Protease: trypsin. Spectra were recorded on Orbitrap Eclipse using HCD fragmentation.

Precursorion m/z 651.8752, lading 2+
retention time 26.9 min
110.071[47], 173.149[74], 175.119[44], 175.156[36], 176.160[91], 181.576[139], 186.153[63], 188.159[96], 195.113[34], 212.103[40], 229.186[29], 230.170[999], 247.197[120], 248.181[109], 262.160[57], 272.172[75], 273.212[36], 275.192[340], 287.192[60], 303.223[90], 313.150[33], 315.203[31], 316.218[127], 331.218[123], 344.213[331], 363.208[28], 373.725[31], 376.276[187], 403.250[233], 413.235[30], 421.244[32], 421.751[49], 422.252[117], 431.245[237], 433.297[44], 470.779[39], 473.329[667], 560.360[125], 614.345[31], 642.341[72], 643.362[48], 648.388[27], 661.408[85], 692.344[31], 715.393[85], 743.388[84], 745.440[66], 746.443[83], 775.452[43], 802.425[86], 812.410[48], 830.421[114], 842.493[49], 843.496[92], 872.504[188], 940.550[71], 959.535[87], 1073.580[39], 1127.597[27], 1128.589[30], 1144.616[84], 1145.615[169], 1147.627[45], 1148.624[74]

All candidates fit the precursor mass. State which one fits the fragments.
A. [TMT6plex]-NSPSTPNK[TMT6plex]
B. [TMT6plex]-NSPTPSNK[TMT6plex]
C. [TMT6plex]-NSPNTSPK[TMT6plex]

Final answer: C, [TMT6plex]-NSPNTSPK[TMT6plex]. Matched b and y ions: 6 for A, 6 for B and 12 for C.

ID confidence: confident
Ion assignments:
ion	m/z
whole tag	230.170
int(PNT)	313.150
a1+	316.218
b1+	344.213
y1+	376.276
a2+	403.250
b2-H2O+	413.235
b2+	431.245
y2+	473.329
y3+	560.360
a4+	614.345
b4+	642.341
precursor-NH3++	643.362
y4+	661.408
a5+	715.393
b5+	743.388
y5+	775.452
a6+	802.425
b6-H2O+	812.410
b6+	830.421
y6+	872.504
y7+	959.535